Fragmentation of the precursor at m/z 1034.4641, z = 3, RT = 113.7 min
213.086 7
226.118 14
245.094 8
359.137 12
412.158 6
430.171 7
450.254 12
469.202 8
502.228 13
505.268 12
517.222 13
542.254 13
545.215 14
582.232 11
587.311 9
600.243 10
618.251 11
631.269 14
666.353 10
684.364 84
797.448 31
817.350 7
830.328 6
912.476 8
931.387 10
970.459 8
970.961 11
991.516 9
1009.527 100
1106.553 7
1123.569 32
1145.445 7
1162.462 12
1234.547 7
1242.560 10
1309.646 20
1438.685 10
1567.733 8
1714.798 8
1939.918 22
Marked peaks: 450.254 is y(4); 587.311 is y(5) +H; 684.364 is y(6) +P; 797.448 is y(7) +L; 912.476 is y(8) +D; 1009.527 is y(9) +P; 505.268 is y(9)^2; 1123.569 is y(10) +N; 1309.646 is y(11) +W; 1438.685 is y(12) +E; 1567.733 is y(13) +E; 1714.798 is y(14) +F; 1939.918 is y(16) +PQ; 970.459 is y(16)^2; 1242.560 is y(20)^2; 618.251 is b(7); 1162.462 is b(11); 666.353 is y(6)-H2O; 991.516 is y(9)-H2O; 469.202 is b(6)-H2O; 600.243 is b(7)-H2O; 213.086 is int(PD); 226.118 is int(PQ); 245.094 is int(PM[+15.9949]); 359.137 is int(PM[+15.9949]N); 412.158 is int(EWN-H2O); 430.171 is int(EWN); 502.228 is int(PQFE); 545.215 is int(PM[+15.9949]NW); 631.269 is int(PQFEE); 817.350 is int(PQFEEW); 970.961 is y(16)^2 M+1
Leading candidate: STSGPGMPM[+15.9949]NWPQFEEWNPDLPHTTTK
Reliability: confident
Mods: oxidation on M9
Intensity explained: 88%
Backbone bonds with an ion: 13 of 26
From protein: Protein kinase C and casein kinase substrate in neurons protein 1 (PACSIN1, Q9BY11)
Location: 289-315
Observed mass: 3100.370 Da
Order taken from the database: S1-M7, P8-W11, P12-Q13, T24-K27

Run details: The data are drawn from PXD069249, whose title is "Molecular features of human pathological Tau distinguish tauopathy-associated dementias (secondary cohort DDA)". This sample is of Homo sapiens origin. The digesting enzyme was trypsin. Run on Q Exactive HF, fragmented with HCD.